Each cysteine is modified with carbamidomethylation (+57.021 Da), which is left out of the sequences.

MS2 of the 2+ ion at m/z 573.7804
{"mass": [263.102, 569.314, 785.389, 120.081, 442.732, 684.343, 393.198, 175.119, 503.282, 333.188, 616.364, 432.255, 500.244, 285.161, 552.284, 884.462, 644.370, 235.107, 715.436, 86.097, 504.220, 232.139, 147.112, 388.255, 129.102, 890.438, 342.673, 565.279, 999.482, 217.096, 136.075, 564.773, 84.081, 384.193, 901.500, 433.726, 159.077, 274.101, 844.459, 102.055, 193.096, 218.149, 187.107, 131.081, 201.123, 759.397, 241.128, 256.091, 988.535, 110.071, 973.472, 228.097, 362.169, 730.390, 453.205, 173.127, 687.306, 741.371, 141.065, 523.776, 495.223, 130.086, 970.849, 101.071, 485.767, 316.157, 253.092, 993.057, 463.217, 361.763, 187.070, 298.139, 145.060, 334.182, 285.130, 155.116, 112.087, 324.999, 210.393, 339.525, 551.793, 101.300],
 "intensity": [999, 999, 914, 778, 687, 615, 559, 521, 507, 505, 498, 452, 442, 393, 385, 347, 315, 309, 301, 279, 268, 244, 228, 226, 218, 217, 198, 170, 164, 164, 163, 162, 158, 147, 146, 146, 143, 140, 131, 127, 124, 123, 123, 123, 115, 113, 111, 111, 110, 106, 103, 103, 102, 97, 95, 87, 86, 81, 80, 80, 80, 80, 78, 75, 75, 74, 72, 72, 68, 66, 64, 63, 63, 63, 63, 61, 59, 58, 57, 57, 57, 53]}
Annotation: 263.102 [b2]; 569.314 [y5]; 785.389 [y7]; 120.081 [Imm-F]; 442.732 [y8²⁺]; 684.343 [y6]; 393.198 [y7²⁺]; 175.119 [y1]; 333.188 [y3]; 432.255 [y4]; 500.244 [y9²⁺]; 285.161 [y5²⁺]; 552.284 [y5-NH3]; 884.462 [y8]; 235.107 [a2]; 232.139 [y2]; 342.673 [y6²⁺]; 565.279 [p-H2O²⁺ M+1]; 999.482 [y9]; 564.773 [p-H2O²⁺]; 384.193 [y7-H2O²⁺]; 433.726 [y8-H2O²⁺]; 159.077 [TG internal]; 131.081 [TG-CO internal]; 201.123 [VT internal]; 110.071 [Imm-H]; 362.169 [b3]; 453.205 [VTDH internal]; 173.127 [VT-CO internal]; 141.065 [TG-H2O internal]; 316.157 [y3-NH3]; 253.092 [DH internal]; 463.217 [b4]; 112.087 [Imm-R-NH3]
Candidates, best first: {"FDVTDHVTGR": "99%"}
Modified residues: none
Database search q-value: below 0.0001
Observed mass: 1145.546 Da
Probably mixed in: TRMDLLNER (2+), giving 504.220 [b4]; 644.370 [y5]; 730.390 [b6]; 759.397 [y6]; 890.438 [y7]; 973.472 [b8]

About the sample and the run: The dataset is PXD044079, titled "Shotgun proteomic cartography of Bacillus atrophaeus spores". The analysed material came from Bacillus atrophaeus ATCC 9372. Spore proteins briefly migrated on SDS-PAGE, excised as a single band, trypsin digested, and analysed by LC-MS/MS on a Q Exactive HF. Experimental condition: strain: ATCC 9372; material: spores; extract: SDS-PAGE single band, trypsin digest. Proteolysis was carried out with trypsin. Instrument of acquisition: Q Exactive HF.